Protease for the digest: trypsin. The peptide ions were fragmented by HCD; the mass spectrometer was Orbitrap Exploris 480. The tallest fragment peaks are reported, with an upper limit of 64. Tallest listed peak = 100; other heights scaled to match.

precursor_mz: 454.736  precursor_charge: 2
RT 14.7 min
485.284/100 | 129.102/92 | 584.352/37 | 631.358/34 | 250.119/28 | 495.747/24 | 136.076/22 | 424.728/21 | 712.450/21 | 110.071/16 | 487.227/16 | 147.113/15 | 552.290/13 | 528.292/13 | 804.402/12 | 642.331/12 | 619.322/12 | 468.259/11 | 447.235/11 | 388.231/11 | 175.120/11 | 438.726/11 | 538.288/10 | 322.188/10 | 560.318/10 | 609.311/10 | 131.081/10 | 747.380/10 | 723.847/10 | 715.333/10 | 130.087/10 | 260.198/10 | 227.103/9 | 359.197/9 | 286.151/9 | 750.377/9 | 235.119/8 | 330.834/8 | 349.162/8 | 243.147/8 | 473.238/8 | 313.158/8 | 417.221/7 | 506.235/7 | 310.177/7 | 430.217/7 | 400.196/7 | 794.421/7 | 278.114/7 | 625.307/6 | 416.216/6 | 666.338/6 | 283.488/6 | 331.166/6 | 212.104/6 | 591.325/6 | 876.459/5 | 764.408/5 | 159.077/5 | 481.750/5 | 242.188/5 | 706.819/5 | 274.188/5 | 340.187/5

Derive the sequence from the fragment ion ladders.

The uncharged mass of the precursor at m/z 454.736 (2+) is 907.457 Da.

Reading from the C-terminal end, the y series starts at water plus a proton (19.018):
y1 147.113: +128.095 = K
y2 310.177: +163.064 = Y
y3 447.235: +137.058 = H
y4 560.318: +113.083 = L/I
y5 631.358: +71.040 = A
y6 794.421: +163.063 = Y
Spacing between the final y ion and MH+: 114.04 = N

The matched sequence, NYALHYK, has a theoretical mass of 907.455 Da. The mass differences alone cannot distinguish L from I.

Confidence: 99%
Fragment ions:
110.071	imm. H
129.102	y1-18
130.087	y1-17
136.076	imm. Y
147.113	y1
250.119	a2
278.114	b2
310.177	y2
322.188	int ALH
447.235	y3
560.318	y4
631.358	y5
794.421	y6